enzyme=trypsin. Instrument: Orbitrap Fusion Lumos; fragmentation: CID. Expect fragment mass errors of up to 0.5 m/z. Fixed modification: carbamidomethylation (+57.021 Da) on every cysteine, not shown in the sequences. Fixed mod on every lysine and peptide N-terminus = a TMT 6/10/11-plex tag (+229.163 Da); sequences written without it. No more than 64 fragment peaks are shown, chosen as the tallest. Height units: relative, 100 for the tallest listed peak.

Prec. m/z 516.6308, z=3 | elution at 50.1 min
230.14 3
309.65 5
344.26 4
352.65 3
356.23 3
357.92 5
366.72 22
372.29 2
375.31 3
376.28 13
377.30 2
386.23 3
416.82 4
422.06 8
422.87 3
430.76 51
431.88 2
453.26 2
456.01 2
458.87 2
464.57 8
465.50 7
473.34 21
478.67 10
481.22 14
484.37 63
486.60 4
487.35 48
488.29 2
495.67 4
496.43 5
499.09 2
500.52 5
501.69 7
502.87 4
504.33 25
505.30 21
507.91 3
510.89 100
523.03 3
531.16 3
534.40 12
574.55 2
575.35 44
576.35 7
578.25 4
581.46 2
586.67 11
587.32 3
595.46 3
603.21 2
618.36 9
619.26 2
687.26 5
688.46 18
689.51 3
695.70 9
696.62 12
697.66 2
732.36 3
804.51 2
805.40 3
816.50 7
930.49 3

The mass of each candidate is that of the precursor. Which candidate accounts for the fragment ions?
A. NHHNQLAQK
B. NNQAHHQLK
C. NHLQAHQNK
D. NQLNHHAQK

Final answer: A, NHHNQLAQK.

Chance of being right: 99%
Interpreted peaks:
376.28 y1
504.33 y2
575.35 y3
688.46 y4
816.50 y5
930.49 y6
534.40 y7^2+
344.26 b1
481.22 b2
618.36 b3
309.65 b3^2+
732.36 b4
366.72 b4^2+
430.76 b5^2+
487.35 b6^2+
586.67 b8^2+
453.26 a2
478.67 b6-H2O^2+ or b6-NH3^2+
510.89 precursor-H2O^3+
377.30 y1 M+1
576.35 y3 M+1
619.26 b3 M+1
689.51 y4 M+1